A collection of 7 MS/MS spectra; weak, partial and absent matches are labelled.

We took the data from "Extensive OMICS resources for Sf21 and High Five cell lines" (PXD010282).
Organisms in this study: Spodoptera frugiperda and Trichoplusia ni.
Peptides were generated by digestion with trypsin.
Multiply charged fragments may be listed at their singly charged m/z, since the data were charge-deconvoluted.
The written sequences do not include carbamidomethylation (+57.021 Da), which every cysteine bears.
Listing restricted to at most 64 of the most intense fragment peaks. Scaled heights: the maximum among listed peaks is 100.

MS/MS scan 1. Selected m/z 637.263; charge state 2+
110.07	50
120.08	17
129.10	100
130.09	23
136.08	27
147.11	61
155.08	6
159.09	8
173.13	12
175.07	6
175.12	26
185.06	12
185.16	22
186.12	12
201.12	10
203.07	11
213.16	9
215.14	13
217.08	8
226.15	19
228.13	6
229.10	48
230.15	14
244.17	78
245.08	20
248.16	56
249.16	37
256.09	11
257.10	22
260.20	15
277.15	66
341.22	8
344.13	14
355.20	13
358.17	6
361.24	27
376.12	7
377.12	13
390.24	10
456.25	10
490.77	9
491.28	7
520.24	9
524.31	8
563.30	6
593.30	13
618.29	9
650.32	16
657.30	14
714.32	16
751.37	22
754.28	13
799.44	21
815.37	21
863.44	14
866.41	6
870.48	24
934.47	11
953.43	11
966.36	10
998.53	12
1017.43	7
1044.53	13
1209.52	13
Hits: {"NDNEDEDTPPK": "50%"}
What each peak is: 129.10 y(1)-H2O, 244.17 y(2), 147.11 y(1), 130.09 y(1)-NH3, 226.15 y(2)-H2O, 344.13 b(3), 341.22 y(3)

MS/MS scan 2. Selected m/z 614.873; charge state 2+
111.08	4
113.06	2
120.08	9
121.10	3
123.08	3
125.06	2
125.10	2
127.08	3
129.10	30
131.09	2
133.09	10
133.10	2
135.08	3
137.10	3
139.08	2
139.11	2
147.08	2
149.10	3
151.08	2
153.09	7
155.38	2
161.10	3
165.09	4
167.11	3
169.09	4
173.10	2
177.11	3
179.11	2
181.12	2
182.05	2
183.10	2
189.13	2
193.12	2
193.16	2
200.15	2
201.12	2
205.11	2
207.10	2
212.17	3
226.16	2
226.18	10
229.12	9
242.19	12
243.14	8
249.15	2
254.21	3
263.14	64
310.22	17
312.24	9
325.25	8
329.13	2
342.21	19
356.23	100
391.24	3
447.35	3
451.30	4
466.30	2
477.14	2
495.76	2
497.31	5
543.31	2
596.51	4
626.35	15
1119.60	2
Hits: no confident match

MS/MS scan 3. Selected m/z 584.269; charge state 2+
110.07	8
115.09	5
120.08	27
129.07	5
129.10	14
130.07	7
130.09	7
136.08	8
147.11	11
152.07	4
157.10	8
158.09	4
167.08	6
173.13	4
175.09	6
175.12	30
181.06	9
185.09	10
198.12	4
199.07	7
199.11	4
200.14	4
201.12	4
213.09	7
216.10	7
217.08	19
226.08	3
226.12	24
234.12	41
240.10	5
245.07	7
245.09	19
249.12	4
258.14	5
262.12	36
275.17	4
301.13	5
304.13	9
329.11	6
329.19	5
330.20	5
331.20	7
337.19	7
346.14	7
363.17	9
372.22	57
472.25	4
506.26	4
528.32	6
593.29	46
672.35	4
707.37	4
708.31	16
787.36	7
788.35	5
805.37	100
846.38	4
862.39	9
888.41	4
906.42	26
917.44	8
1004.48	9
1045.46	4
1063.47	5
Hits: {"NFTPDSTTER": "95%"}
PTMs: none | Backbone bonds with an ion: 6 of 9 | Order not shown by the fragments: N1-F2, T7-E9
What each peak is: 805.37 y(7), 593.29 y(5), 234.12 a(2), 262.12 b(2), 175.12 y(1), 120.08 imm(F), 906.42 y(8), 245.09 b(2)-NH3, 708.31 y(6), 185.09 internal PD-CO, 363.17 b(3), 346.14 b(3)-NH3, 213.09 internal PD, 787.36 y(7)-H2O, 788.35 y(7)-NH3, 888.41 y(8)-H2O, 249.12 internal FT, 506.26 y(4), 158.09 y(1)-NH3, 199.11 internal TP

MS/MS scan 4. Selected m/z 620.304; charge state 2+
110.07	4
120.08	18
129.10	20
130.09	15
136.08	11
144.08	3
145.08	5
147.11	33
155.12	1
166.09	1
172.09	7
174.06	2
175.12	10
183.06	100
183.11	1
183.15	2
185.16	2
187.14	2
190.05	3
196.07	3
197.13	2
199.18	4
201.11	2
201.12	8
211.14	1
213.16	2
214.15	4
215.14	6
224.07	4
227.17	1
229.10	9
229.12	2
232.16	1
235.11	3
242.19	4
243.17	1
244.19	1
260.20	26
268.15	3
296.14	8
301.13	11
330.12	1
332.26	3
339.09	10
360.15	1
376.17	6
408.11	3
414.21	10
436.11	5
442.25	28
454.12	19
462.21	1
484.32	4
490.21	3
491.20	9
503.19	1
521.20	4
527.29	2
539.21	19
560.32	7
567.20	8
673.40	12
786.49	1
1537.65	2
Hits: no confident match

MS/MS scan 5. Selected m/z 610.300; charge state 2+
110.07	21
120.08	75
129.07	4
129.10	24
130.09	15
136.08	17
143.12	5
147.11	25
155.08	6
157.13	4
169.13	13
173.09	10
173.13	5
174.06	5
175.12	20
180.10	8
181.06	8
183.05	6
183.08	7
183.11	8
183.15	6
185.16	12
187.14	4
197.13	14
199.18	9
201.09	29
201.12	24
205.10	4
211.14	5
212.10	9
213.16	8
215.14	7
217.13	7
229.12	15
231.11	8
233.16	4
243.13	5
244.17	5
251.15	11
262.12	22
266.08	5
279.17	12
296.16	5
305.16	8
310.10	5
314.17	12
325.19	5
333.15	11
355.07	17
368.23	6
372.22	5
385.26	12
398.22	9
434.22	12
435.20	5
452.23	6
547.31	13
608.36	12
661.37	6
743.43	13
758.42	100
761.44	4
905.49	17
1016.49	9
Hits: unidentified

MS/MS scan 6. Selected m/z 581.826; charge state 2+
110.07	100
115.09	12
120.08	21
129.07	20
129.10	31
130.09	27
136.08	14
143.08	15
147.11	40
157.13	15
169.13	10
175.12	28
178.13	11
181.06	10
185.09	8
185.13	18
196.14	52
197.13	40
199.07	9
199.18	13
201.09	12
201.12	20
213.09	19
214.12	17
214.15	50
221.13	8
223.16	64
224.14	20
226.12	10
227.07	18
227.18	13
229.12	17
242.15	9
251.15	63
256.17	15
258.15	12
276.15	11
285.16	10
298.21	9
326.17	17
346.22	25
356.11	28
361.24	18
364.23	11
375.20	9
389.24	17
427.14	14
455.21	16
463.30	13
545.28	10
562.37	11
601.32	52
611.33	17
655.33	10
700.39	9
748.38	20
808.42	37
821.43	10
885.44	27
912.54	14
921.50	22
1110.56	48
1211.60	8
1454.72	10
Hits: {"QIIGNFETLK": "80%"}
What each peak is: 214.15 a(2), 147.11 y(1), 808.42 y(7), 129.10 y(1)-H2O, 885.44 b(8)-H2O, 130.09 y(1)-NH3, 921.50 y(8), 120.08 imm(F), 224.14 b(2)-H2O, 361.24 y(3), 242.15 b(2)

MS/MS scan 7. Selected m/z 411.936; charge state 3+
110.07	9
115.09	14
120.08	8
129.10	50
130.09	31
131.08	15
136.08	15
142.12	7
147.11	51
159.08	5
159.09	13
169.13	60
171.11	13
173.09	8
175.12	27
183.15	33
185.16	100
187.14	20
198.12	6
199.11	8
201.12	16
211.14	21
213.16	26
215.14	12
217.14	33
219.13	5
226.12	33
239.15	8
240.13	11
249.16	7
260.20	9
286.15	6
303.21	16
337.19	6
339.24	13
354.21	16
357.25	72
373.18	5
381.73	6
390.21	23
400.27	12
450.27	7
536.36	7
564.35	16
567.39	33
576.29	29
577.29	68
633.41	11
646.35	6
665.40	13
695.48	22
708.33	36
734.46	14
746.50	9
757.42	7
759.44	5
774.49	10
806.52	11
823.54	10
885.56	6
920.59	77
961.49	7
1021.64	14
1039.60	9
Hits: {"VITPQKPIPIK": "99%"}
PTMs: none | Backbone bonds with an ion: 8 of 10 | Order not shown by the fragments: V1-I2, P7-I8
What each peak is: 185.16 a(2), 920.59 y(8), 357.25 y(3), 147.11 y(1), 129.10 y(1)-H2O, 567.39 y(5), 130.09 y(1)-NH3, 213.16 b(2), 695.48 y(6), 354.21 internal PQK, 564.35 internal PQKPI, 1021.64 y(9), 339.24 y(3)-H2O, 806.52 y(7)-NH3, 823.54 y(7), 260.20 y(2)